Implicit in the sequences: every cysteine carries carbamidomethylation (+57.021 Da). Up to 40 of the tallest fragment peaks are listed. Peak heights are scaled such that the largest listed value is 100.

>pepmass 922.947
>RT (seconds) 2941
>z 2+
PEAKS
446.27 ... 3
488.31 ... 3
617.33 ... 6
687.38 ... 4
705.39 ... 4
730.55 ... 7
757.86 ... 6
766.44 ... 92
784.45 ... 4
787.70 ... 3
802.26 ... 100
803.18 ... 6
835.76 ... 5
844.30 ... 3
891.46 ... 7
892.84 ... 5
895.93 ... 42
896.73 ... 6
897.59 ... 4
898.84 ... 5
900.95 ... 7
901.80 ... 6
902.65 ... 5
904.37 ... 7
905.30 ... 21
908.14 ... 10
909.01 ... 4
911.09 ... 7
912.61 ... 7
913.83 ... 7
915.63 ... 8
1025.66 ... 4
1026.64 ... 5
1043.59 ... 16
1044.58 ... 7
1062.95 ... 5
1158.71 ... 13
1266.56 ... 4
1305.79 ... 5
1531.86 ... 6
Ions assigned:
- 446.27: y4+
- 705.39: y6+ +MQ
- 915.63: y8+ +LP
- 1158.71: y10+ +NE
- 1305.79: y11+ +F
- 1531.86: y13+ +PE
- 766.44: y13++
- 802.26: y14++ +A
- 1043.59: b9+
- 912.61: b8-H2O+
- 1025.66: b9-H2O+
Potential peptides:
1) EIAPEFNELPMQEAAR, very high
Mods: none
Chemical formula: C80H125N21O27S
Calculated mass: 1843.8774 Da
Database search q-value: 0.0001
Protein match: Rhodanese domain-containing protein (Tb05.28F8.480, Q57W37)
Protein positions: 384-399
Taxon: Trypanosoma brucei
Observed mass: 1843.879 Da

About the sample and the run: Species of origin: Trypanosoma brucei brucei TREU927. Sample conditions: strain: TREU927; material: affinity-purified mitoribosomal small subunit assembly intermediate. For digestion, trypsin was used. Instrument = LTQ Orbitrap Elite. Fragment masses are of low resolution, good to about 0.5 m/z.